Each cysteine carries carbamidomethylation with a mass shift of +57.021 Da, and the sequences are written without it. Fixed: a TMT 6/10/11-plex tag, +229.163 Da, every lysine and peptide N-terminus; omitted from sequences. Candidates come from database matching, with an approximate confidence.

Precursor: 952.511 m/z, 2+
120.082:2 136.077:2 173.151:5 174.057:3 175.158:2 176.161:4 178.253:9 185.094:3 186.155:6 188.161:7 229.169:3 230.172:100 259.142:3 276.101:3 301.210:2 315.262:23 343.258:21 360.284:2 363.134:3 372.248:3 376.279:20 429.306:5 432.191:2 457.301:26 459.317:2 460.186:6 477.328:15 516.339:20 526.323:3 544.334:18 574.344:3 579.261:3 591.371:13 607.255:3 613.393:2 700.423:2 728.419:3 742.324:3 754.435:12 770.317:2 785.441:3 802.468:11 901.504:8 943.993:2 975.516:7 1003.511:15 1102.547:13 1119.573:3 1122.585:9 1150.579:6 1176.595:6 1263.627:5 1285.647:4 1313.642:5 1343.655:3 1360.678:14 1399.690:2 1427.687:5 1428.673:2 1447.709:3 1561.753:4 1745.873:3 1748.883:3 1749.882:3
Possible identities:
#1 INSPSGW[+31.9898]FYNTK (0.90)
Modified residues: dioxidation on W7
Formula: C82[13C]8H132N18[15N]2O25
Matched intensity: 84%
Protein: Sulfite reductase, dissimilatory-type alpha subunit (Dhaf_0252, B8G0Q1)
Order not shown by the fragments: none
Peak annotations:
120.082 2 immonium F
136.077 2 immonium Y
173.151 5 n/a
174.057 3 n/a
175.158 2 n/a
176.161 4 n/a
178.253 9 n/a
185.094 3 internal SP
186.155 6 n/a
188.161 7 n/a
229.169 3 n/a
230.172 100 intact tag
259.142 3 n/a
276.101 3 internal GW[+31.9898]
301.210 2 n/a
315.262 23 a1+
343.258 21 b1+
360.284 2 n/a
363.134 3 internal SGW[+31.9898]
372.248 3 n/a
376.279 20 y1+
429.306 5 a2+
432.191 2 n/a
457.301 26 b2+
459.317 2 y2-H2O+
460.186 6 internal PSGW[+31.9898]
477.328 15 y2+
516.339 20 a3+
526.323 3 b3-H2O+
544.334 18 b3+
574.344 3 y3-NH3+
579.261 3 n/a
591.371 13 y3+
607.255 3 internal PSGW[+31.9898]F
613.393 2 n/a
700.423 2 a5+
728.419 3 b5+
742.324 3 n/a
754.435 12 y4+
770.317 2 internal PSGW[+31.9898]FY
785.441 3 b6+
802.468 11 n/a
901.504 8 y5+
943.993 2 precursor-NH3++
975.516 7 a7+
1003.511 15 b7+
1102.547 13 y6-NH3+
1119.573 3 y6+
1122.585 9 a8+
1150.579 6 b8+
1176.595 6 y7+
1263.627 5 y8+
1285.647 4 a9+
1313.642 5 b9+
1343.655 3 y9-NH3+
1360.678 14 y9+
1399.690 2 a10+
1427.687 5 b10+
1428.673 2 n/a
1447.709 3 y10+
1561.753 4 y11+
1745.873 3 n/a
1748.883 3 n/a
1749.882 3 n/a

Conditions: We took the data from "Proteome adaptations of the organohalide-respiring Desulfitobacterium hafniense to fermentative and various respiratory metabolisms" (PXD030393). The specimen is from Desulfitobacterium hafniense DCB-2. Sample details: strain: DCB-2; material: cells; extract: OFF-Gel peptide fraction; fraction: 12. Proteolysis was carried out with trypsin. Instrument and fragmentation method: Orbitrap Fusion Lumos, HCD.